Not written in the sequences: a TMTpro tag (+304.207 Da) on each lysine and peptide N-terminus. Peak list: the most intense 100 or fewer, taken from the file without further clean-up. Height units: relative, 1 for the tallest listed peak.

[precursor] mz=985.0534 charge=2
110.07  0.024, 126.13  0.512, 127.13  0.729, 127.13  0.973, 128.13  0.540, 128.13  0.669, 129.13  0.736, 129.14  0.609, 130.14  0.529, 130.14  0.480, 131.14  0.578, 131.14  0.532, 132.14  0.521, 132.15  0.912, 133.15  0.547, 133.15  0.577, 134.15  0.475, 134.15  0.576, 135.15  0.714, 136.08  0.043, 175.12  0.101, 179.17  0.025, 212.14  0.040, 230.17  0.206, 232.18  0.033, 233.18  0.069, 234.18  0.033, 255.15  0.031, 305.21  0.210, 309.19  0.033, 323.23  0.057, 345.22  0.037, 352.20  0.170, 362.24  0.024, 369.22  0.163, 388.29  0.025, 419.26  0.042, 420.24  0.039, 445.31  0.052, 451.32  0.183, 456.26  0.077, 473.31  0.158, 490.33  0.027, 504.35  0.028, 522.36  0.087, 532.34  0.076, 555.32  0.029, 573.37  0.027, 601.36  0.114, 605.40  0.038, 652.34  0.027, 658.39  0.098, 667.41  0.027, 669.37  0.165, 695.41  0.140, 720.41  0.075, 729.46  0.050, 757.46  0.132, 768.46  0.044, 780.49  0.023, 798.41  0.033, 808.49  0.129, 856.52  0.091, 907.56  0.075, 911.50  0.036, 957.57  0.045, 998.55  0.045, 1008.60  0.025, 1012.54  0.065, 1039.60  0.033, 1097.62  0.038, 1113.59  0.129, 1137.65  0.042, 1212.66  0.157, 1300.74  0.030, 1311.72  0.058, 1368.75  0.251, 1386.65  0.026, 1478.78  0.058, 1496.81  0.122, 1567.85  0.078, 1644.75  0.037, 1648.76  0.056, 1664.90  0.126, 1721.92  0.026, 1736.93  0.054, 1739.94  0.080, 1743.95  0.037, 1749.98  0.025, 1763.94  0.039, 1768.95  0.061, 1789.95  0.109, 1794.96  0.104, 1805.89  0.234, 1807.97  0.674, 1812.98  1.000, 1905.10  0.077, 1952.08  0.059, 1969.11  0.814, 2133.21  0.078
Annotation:
126.13 → tag reporter
127.13 → tag reporter
127.13 → tag reporter
128.13 → tag reporter
128.13 → tag reporter
129.13 → tag reporter
129.14 → tag reporter
130.14 → tag reporter
130.14 → tag reporter
131.14 → tag reporter
131.14 → tag reporter
132.14 → tag reporter
132.15 → tag reporter
133.15 → tag reporter
133.15 → tag reporter
134.15 → tag reporter
134.15 → tag reporter
135.15 → tag reporter
175.12 → y1
255.15 → y2-NH3
305.21 → cleaved tag
352.20 → y3-NH3
369.22 → y3
445.31 → a2
456.26 → y4
473.31 → b2
555.32 → y5
573.37 → a3
601.36 → b3
652.34 → y6-NH3
658.39 → b4
669.37 → y6
729.46 → a5
757.46 → b5
798.41 → y7
856.52 → b6
911.50 → y8
957.57 → b7
1012.54 → y9
1113.59 → y10
1212.66 → y11
1300.74 → b10
1311.72 → y12
1368.75 → y13
1496.81 → y14
1567.85 → y15
1969.11 → prec
Assignment: PAQGVVTTLENVSPPR, 90%
Modifications: only the fixed ones | Molecular formula: C80[13C]7H146N22[15N]2O27 | Explained intensity: 75% | Neutral mass: 1968.092 Da | Residues whose order the peaks leave open: none

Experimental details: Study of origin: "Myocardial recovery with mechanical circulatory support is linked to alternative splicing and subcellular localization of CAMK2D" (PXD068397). The sample material stems from Homo sapiens. Digestion enzyme: trypsin. The instrument used was Q Exactive HF-X. Charge deconvolution was applied to those fragments whose charge was readable.